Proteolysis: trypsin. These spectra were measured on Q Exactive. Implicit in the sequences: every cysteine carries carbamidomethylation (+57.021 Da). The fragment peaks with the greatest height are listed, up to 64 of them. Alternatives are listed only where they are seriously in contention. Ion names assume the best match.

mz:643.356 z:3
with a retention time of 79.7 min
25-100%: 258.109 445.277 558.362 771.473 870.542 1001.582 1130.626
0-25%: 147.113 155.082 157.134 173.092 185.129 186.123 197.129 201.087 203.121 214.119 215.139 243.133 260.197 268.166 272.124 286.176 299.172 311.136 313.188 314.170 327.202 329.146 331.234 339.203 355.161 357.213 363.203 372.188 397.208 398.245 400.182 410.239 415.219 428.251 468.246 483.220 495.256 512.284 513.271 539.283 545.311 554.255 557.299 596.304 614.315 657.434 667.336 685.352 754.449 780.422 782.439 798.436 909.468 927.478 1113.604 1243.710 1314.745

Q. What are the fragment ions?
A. 147.11 is y1 +K; 260.20 is y2 +I; 331.23 is y3 +A; 445.28 is y4 +N; 558.36 is y5 +I; 657.43 is y6 +V; 771.47 is y7 +N; 870.54 is y8 +V; 1001.58 is y9 +M; 1130.63 is y10 +E; 1243.71 is y11 +L; 1314.75 is y12 +A; 258.11 is b3 +GAE; 329.15 is b4 +A; 400.18 is b5 +A; 513.27 is b6 +L; 614.32 is b7 +T; 685.35 is b8 +A; 798.44 is b9 +L; 927.48 is b10 +E; 428.25 is y4-NH3; 754.45 is y7-NH3; 1113.60 is y10-NH3; 557.30 is y10-NH3^2+; 311.14 is b4-H2O; 495.26 is b6-H2O; 596.30 is b7-H2O; 667.34 is b8-H2O; 780.42 is b9-H2O; 909.47 is b10-H2O; 372.19 is a5; 155.08 is int TA-H2O; 157.13 is int AL-CO; 173.09 is int TA; 185.13 is int AL; 186.12 is int VN-CO; 197.13 is int LT-H2O; 201.09 is int AE; 214.12 is int VN; 215.14 is int LT; 243.13 is int LE; 268.17 is int ALT-H2O; 272.12 is int AEA; 286.18 is int ALT; 299.17 is int INA; 313.19 is int VNV; 314.17 is int ALE; 327.20 is int NVI; 357.21 is int AALT; 398.25 is int VINA; 415.22 is int TALE

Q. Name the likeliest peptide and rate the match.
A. GAEAALTALEMVNVINAIK
Posterior probability: 99%

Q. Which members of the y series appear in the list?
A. y1, y2, y3, y4, y5, y6, y7, y8, y9, y10, y11 and y12.